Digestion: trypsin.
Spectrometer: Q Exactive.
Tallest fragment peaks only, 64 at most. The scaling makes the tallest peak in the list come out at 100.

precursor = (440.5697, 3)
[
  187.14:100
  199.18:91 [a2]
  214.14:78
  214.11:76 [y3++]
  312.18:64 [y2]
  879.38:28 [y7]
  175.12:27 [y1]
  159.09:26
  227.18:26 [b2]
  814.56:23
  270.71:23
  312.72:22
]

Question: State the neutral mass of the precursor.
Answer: 1318.687 Da, from (m/z − 1.00728) × 3.

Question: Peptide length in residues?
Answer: 11 residues.

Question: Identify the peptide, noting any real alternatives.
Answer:
#1 LITLTSTYDHR	99%

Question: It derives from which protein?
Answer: Multifunctional 2-oxoglutarate metabolism enzyme (kgd, P9WIS5), residues 307 to 317.

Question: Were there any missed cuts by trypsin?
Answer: No missed cleavages.

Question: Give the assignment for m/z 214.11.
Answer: It is y3++ at m/z 214.11: the last 3 residues (DHR), charge 2+.